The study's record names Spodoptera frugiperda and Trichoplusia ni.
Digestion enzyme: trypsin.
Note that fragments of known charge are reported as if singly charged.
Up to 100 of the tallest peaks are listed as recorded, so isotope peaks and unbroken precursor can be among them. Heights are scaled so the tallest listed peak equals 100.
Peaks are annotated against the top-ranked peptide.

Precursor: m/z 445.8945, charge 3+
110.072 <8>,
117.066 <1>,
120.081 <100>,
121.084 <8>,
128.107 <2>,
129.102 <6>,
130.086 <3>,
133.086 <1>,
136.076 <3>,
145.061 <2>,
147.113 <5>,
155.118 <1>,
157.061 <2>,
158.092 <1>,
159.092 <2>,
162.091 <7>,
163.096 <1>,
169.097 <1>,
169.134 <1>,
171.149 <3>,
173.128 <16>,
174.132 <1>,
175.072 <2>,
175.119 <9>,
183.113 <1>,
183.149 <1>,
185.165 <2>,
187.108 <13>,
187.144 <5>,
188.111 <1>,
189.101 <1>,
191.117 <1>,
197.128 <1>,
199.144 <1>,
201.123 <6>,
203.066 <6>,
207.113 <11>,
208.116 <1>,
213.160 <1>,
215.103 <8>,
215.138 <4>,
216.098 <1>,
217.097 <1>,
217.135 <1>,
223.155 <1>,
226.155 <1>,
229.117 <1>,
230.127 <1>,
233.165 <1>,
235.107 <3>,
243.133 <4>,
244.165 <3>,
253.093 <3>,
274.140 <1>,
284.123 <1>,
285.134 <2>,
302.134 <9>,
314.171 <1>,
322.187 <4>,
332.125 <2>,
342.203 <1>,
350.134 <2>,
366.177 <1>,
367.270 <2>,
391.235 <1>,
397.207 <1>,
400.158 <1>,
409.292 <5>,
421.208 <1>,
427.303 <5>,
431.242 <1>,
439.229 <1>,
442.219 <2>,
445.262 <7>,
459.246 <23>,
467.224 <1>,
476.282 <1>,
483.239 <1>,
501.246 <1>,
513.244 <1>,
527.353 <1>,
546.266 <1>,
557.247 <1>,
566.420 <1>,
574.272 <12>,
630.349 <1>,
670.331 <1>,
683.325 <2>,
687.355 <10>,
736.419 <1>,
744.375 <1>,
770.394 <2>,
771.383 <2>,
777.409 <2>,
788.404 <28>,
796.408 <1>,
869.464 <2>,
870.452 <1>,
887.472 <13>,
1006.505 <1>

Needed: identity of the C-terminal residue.
The residue is arginine (R).

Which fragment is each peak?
[(175.119, "y1"), (322.187, "y2"), (459.246, "y3"), (230.127, "y3 2+"), (574.272, "y4"), (687.355, "y5"), (788.404, "y6"), (887.472, "y7"), (235.107, "b2"), (350.134, "b3"), (158.092, "y1-NH3"), (442.219, "y3-NH3"), (557.247, "y4-NH3"), (670.331, "y5-NH3"), (770.394, "y6-H2O"), (771.383, "y6-NH3"), (869.464, "y7-H2O"), (870.452, "y7-NH3"), (217.097, "b2-H2O"), (332.125, "b3-H2O"), (207.113, "a2"), (171.149, "int VV-CO"), (173.128, "int VT-CO"), (175.072, "int SD-CO"), (183.113, "int VT-H2O"), (187.108, "int DV-CO"), (187.144, "int TI-CO"), (197.128, "int TI-H2O"), (199.144, "int VV"), (201.123, "int VT"), (203.066, "int SD"), (215.103, "int DV"), (215.138, "int TI"), (229.117, "int ID"), (253.093, "int DH"), (284.123, "int SDV-H2O"), (285.134, "int HF"), (302.134, "int SDV"), (314.171, "int DVV"), (366.177, "int IDH"), (400.158, "int DHF"), (467.224, "int TIDH"), (513.244, "int IDHF"), (110.072, "imm(H)"), (120.081, "imm(F)"), (121.084, "imm(F) M+1"), (174.132, "int VT-CO M+1"), (188.111, "int DV-CO M+1"), (208.116, "a2 M+1")]

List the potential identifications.
FSDVVTIDHFR
Estimated probability: 99%
Other candidates: n/a